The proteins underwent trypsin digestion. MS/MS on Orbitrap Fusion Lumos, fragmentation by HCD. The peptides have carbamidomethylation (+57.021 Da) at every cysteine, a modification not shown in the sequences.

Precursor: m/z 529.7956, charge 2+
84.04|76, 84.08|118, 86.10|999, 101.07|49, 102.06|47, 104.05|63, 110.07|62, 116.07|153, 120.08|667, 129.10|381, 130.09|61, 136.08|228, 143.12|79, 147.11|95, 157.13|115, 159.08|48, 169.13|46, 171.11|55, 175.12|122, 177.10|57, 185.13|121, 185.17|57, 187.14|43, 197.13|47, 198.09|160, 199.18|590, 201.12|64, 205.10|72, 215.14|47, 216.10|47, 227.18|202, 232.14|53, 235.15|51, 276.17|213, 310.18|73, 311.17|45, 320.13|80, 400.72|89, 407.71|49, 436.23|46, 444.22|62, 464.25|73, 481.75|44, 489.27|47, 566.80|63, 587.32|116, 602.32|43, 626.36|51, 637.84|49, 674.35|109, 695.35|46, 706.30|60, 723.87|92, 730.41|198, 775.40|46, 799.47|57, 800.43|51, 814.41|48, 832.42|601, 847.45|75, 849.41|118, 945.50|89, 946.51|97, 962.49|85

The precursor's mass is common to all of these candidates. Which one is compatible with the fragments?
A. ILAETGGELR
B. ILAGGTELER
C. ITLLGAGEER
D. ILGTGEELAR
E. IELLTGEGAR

Answer: D (ILGTGEELAR). b and y ions that find a matching peak: 4 for A, 4 for B, 3 for C, 6 for D and 2 for E.

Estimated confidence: very high, 99%
Peak labels: 86.10 (imm. L/I); 832.42 (y8); 199.18 (a2); 227.18 (b2); 198.09 (internal-GTG-H2O); 175.12 (y1); 674.35 (y6); 946.51 (y9 13C); 945.50 (y9); 84.04 (imm. E-H2O); 464.25 (y9-H2O++); 407.71 (y8-H2O++); 814.41 (y8-H2O); 216.10 (internal-GTG); 102.06 (imm. E); 775.40 (y7)